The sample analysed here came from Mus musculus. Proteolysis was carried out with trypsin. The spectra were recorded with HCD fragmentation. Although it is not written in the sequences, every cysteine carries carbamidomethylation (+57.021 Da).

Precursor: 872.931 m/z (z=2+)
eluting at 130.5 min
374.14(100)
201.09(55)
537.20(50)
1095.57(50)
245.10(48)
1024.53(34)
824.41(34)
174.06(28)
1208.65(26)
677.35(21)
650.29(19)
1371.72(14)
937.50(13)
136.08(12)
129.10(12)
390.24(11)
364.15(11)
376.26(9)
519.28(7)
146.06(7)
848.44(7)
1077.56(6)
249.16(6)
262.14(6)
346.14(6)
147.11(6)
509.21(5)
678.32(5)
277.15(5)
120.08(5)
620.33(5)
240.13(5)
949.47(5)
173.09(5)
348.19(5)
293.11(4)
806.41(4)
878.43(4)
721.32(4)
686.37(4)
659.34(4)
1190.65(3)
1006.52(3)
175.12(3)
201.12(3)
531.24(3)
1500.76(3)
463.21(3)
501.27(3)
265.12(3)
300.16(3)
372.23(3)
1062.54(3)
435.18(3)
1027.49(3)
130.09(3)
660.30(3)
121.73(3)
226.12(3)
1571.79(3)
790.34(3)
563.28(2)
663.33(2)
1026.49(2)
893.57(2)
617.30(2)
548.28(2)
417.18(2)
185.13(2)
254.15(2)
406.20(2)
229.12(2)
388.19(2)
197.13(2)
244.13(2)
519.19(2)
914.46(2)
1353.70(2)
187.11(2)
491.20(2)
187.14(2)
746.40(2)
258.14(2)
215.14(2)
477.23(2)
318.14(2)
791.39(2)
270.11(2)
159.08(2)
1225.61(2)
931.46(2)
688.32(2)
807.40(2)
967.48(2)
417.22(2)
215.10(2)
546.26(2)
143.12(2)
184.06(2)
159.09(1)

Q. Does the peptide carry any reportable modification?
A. Yes, the peptide is modified: acetylation on the N-terminus.

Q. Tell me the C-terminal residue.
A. Lysine, written K.

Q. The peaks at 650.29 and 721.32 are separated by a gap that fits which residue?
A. The match is alanine (A): gap 71.03, residue mass 71.04.

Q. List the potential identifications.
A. (+42.01)-MAEYLASIFGTEKDK, probability 99%

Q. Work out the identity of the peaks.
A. 120.08 = imm(F), 129.10 = y1-H2O, 130.09 = y1-NH3, 136.08 = imm(Y), 146.06 = a1, 147.11 = y1, 159.08 = int(AS), 173.09 = int(AE-CO), 174.06 = b1, 185.13 = int(LA), 201.09 = int(AE), 240.13 = int(EK-H2O), 244.13 = y2-H2O, 245.10 = b2, 249.16 = int(YL-CO), 258.14 = int(EK), 262.14 = y2, 265.12 = int(EY-CO), 277.15 = int(YL), 293.11 = int(EY), 346.14 = a3, 348.19 = int(YLA), 364.15 = int(AEY), 372.23 = y3-H2O, 374.14 = b3, 388.19 = int(EYL-H2O), 390.24 = y3, 406.20 = int(EYL), 477.23 = int(AEYL), 501.27 = y4-H2O, 509.21 = a4, 519.19 = b4-H2O, 519.28 = y4, 537.20 = b4, 620.33 = y5, 650.29 = b5, 659.34 = y6-H2O, 677.35 = y6, 686.37 = y12++, 721.32 = b6, 790.34 = b7-H2O, 806.41 = y7-H2O, 824.41 = y7, 937.50 = y8, 1006.52 = y9-H2O, 1024.53 = y9, 1077.56 = y10-H2O, 1095.57 = y10, 1190.65 = y11-H2O, 1208.65 = y11, 1353.70 = y12-H2O, 1371.72 = y12, 1500.76 = y13, 1571.79 = y14

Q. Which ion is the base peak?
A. The peak at m/z 374.14 is assigned to b3, which represents the first 3 residues (MAE), charge 1+.

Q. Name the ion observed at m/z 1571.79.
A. The signal at m/z 1571.79 corresponds to y14, namely the last 14 residues (AEYLASIFGTEKDK), charge 1+.

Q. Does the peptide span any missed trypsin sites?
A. The number of missed sites is 1: after K13.